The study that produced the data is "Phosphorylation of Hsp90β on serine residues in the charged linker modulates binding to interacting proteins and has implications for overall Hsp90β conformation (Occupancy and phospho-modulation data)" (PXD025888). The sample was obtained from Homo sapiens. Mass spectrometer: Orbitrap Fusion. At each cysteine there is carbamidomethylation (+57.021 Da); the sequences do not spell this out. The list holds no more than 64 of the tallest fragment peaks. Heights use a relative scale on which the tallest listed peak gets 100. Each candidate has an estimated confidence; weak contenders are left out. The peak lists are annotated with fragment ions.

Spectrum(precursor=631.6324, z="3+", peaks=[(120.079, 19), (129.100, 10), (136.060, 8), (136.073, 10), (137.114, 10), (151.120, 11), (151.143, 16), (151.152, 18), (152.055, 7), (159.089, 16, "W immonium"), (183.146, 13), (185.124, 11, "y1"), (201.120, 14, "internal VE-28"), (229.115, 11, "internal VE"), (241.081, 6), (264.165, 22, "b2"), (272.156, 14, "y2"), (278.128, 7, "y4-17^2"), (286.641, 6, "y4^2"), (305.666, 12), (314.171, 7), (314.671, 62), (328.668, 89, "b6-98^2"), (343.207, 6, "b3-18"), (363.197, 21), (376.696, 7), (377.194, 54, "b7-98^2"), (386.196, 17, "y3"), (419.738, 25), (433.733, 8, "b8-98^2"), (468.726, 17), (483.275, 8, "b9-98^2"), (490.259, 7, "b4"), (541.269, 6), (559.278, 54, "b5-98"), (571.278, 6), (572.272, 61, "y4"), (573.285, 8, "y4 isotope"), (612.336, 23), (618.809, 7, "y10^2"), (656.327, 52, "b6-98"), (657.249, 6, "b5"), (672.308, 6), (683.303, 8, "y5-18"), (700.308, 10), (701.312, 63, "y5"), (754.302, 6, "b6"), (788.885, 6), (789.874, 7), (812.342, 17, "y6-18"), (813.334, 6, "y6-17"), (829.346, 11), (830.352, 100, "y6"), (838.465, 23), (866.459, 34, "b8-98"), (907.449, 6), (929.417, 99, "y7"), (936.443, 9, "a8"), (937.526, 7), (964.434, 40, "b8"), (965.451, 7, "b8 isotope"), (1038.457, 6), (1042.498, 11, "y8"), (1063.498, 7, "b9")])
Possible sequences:
#1 R[+10.0083]PPES[+79.9663]PPIVEEWNSR[+10.0083] - very high
Mods: a heavy SILAC label on R1, phosphorylation on S5 and a heavy SILAC label on R15
Elemental formula: C67[13C]12H122N15[15N]8O28P
Order not shown by the fragments: R1-P2, P3-E4